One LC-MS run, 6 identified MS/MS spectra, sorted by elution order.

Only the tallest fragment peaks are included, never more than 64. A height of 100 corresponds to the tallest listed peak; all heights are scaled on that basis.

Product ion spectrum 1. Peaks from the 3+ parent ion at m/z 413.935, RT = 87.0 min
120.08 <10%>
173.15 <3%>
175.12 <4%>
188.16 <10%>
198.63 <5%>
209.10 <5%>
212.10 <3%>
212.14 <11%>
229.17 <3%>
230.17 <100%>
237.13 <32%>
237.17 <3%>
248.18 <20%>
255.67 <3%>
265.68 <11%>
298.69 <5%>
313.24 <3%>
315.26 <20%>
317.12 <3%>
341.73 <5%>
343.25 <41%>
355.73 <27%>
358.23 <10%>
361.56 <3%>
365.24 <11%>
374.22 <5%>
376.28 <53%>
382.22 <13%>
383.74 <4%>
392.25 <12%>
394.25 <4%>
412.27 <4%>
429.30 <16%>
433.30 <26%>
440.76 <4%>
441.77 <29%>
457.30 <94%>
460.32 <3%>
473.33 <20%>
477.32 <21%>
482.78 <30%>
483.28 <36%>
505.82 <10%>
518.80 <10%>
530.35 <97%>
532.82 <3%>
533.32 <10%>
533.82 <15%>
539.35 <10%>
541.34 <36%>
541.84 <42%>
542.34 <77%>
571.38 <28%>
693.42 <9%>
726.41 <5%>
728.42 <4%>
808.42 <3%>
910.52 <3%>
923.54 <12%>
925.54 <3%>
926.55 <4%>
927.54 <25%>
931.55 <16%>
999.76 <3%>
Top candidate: [TMT6plex]-LNPRPGK[TMT6plex] - 0.95
Formula: C50[13C]8H100N14[15N]2O13
Share of listed intensity explained: 45%
Bond coverage: 5 of 6
Protein match: Beta/gamma crystallin domain-containing protein 1 (CRYBG1, Q9Y4K1)
Neutral mass: 1238.783 Da
Fragment assignments: 376.28 y(1); 433.30 y(2); 530.35 y(3); 265.68 y(3)^2+; 392.25 y(5)^2+; 343.25 b(1); 457.30 b(2); 355.73 b(4)^2+; 383.74 y(5)-NH3^2+; 440.76 y(6)-NH3^2+; 693.42 b(4)-NH3; 315.26 a(1); 429.30 a(2); 230.17 tag ion

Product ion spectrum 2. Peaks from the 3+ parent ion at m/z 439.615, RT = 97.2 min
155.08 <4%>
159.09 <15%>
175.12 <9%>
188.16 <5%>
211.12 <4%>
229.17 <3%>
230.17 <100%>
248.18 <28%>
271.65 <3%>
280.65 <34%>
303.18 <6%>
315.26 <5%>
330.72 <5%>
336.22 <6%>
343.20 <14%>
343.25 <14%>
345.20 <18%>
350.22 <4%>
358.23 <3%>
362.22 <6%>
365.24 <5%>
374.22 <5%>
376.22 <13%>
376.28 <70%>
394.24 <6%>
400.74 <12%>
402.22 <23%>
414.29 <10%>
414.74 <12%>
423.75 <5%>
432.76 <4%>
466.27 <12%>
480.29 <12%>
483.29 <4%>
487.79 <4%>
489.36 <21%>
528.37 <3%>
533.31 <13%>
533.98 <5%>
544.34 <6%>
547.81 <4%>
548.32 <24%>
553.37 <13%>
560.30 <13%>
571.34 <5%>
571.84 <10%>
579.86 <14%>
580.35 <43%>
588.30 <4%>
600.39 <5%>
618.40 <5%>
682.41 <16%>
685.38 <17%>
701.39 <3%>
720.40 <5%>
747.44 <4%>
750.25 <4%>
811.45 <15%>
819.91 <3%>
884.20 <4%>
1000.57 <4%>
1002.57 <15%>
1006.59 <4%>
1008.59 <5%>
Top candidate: [TMT6plex]-IAREEIK[TMT6plex] - 0.85; else [TMT6plex]-LAREEIK[TMT6plex] - 0.10
The sequence fits with Ile and with Leu.
Formula: C53[13C]8H107N13[15N]2O16
Share of listed intensity explained: 39%
Bond coverage: 6 of 6
Neutral mass: 1315.823 Da
Fragment assignments for the leading candidate: 376.28 y(1); 489.36 y(2); 618.40 y(3); 747.44 y(4); 374.22 y(4)^2+; 487.79 y(6)^2+; 343.25 b(1); 414.29 b(2); 350.22 b(4)^2+; 414.74 b(5)^2+; 600.39 y(3)-H2O; 553.37 b(3)-NH3; 682.41 b(4)-NH3; 811.45 b(5)-NH3; 315.26 a(1); 230.17 tag ion

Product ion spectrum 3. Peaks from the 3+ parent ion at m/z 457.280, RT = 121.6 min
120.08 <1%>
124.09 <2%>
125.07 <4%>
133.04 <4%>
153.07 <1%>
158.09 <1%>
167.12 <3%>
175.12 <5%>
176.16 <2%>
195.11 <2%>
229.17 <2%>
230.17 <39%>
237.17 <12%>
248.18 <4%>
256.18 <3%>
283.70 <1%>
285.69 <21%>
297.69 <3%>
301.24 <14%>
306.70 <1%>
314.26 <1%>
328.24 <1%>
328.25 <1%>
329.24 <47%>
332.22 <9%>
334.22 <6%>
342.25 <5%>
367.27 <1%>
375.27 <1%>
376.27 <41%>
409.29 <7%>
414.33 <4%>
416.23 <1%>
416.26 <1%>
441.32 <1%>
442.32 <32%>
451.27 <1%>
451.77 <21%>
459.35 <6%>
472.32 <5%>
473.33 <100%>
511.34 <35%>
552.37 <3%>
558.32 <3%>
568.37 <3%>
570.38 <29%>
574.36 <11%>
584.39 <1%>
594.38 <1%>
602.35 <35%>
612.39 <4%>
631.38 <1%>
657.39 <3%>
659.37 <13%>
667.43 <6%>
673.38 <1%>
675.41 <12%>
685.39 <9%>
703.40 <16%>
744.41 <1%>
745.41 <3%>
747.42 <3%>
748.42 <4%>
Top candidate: [TMT6plex]-VLC[Carbamidomethyl]TPPPK[TMT6plex] - 0.99
Formula: C57[13C]8H110N12[15N]2O15S
Share of listed intensity explained: 73%
Bond coverage: 7 of 7
Protein match: Membrane cofactor protein (CD46, P15529)
Neutral mass: 1368.818 Da
Fragment assignments: 376.27 y(1); 473.33 y(2); 237.17 y(2)^2+; 570.38 y(3); 285.69 y(3)^2+; 667.43 y(4); 334.22 y(4)^2+; 329.24 b(1); 442.32 b(2); 602.35 b(3); 703.40 b(4); 552.37 y(3)-H2O; 685.39 b(4)-H2O; 301.24 a(1); 414.33 a(2); 574.36 a(3); 675.41 a(4); 451.27 p-H2O^3+; 167.12 int. PP-CO; 195.11 int. PP; 133.04 imm. C(cam); 230.17 tag ion

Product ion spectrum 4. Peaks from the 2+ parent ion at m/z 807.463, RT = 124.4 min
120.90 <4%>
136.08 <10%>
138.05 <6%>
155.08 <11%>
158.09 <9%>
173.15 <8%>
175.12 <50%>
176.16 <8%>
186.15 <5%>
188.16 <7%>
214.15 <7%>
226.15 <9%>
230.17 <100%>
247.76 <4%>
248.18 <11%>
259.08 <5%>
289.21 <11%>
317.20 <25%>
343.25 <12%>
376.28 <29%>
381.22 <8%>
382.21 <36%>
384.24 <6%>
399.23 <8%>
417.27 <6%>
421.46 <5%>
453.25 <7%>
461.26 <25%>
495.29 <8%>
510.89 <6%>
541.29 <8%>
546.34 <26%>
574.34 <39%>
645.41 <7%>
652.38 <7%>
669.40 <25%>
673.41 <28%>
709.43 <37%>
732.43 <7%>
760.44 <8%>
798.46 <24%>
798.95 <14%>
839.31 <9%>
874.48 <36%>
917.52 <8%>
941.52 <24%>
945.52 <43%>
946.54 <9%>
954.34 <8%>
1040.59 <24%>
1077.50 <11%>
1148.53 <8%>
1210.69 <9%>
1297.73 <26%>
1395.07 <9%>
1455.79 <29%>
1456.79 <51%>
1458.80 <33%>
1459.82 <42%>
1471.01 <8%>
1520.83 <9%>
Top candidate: [TMT6plex]-SSGLVSNAPGVQIR - 0.99
Formula: C66[13C]4H121N20[15N]O22
Share of listed intensity explained: 58%
Bond coverage: 9 of 13
Protein match: Phosphatidylcholine-sterol acyltransferase (LCAT, P04180)
Neutral mass: 1612.911 Da
Fragment assignments: 175.12 y(1); 669.40 y(6); 941.52 y(9); 1040.59 y(10); 1210.69 y(12); 1297.73 y(13); 317.20 b(1); 461.26 b(3); 574.34 b(4); 673.41 b(5); 760.44 b(6); 874.48 b(7); 945.52 b(8); 158.09 y(1)-NH3; 399.23 y(3)-NH3; 652.38 y(6)-NH3; 289.21 a(1); 546.34 a(4); 645.41 a(5); 798.46 p-H2O^2+; 798.95 p-NH3^2+; 155.08 int. PG; 382.21 int. PGVQ; 495.29 int. PGVQI; 230.17 tag ion

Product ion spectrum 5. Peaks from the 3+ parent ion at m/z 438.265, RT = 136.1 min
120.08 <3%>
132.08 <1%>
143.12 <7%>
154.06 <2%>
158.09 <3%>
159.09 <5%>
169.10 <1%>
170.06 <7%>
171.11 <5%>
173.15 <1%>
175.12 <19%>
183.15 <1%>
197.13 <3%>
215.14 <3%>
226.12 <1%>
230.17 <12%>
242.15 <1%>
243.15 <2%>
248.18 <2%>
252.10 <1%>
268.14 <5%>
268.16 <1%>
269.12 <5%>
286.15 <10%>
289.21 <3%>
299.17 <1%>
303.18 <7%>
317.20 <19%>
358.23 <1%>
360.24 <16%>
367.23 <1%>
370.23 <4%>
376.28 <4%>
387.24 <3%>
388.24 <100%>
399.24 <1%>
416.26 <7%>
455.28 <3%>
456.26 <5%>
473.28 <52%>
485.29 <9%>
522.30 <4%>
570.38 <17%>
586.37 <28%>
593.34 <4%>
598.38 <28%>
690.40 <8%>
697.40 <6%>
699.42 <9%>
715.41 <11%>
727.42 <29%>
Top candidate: [TMT6plex]-SAPLEIGLQR - 0.99
Formula: C55[13C]4H102N15[15N]O17
Share of listed intensity explained: 85%
Bond coverage: 9 of 9
Protein match: Parafibromin (CDC73, Q6P1J9)
Neutral mass: 1311.773 Da
Fragment assignments: 175.12 y(1); 303.18 y(2); 416.26 y(3); 473.28 y(4); 586.37 y(5); 715.41 y(6); 317.20 b(1); 388.24 b(2); 485.29 b(3); 598.38 b(4); 727.42 b(5); 158.09 y(1)-NH3; 286.15 y(2)-NH3; 399.24 y(3)-NH3; 456.26 y(4)-NH3; 697.40 y(6)-H2O; 370.23 b(2)-H2O; 289.21 a(1); 360.24 a(2); 570.38 a(4); 699.42 a(5); 143.12 int. IG-CO; 169.10 int. AP; 171.11 int. IG; 242.15 int. LQ; 299.17 int. GLQ; 230.17 tag ion

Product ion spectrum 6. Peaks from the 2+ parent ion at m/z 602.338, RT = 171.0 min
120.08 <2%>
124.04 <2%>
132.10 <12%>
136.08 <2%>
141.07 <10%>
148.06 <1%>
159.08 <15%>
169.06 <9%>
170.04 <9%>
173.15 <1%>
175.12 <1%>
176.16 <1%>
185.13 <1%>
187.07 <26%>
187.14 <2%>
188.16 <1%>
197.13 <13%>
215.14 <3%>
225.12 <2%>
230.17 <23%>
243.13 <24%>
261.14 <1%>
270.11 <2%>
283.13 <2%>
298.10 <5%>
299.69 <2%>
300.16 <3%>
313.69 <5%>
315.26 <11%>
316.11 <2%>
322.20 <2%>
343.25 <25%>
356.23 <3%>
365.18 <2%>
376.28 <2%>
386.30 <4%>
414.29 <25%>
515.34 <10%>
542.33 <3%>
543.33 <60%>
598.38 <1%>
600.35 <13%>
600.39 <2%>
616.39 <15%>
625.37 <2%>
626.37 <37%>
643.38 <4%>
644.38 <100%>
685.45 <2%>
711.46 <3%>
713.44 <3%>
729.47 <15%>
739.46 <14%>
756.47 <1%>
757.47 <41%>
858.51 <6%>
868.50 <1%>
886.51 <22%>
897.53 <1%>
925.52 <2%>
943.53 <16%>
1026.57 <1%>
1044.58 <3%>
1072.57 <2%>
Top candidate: [TMT6plex]-LAETLEGEL - 0.99
Formula: C50[13C]4H91N10[15N]O19
Share of listed intensity explained: 86%
Bond coverage: 8 of 8
Protein match: Calcium channel flower homolog (CACFD1, Q9UGQ2)
Neutral mass: 1202.661 Da
Fragment assignments: 132.10 y(1); 261.14 y(2); 343.25 b(1); 414.29 b(2); 543.33 b(3); 644.38 b(4); 757.47 b(5); 886.51 b(6); 943.53 b(7); 1072.57 b(8); 243.13 y(2)-H2O; 300.16 y(3)-H2O; 626.37 b(4)-H2O; 739.46 b(5)-H2O; 868.50 b(6)-H2O; 925.52 b(7)-H2O; 315.26 a(1); 386.30 a(2); 515.34 a(3); 616.39 a(4); 729.47 a(5); 858.51 a(6); 1044.58 a(8); 159.08 int. EG-CO; 169.06 int. EG-H2O; 187.07 int. EG; 187.14 int. TL-CO; 197.13 int. TL-H2O; 215.14 int. TL; 298.10 int. EGE-H2O; 316.11 int. EGE; 230.17 tag ion

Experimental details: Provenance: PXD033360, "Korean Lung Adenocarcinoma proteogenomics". The specimen is from Homo sapiens. Sample conditions: material: lung tissue; clinical group: never-smoker lung adenocarcinoma without EGFR or ALK alteration; extract: tryptic peptides, high-pH reversed-phase fraction, global proteome; fraction: 19. Digestion was done with trypsin. Instrument: Q Exactive (fragmentation by HCD).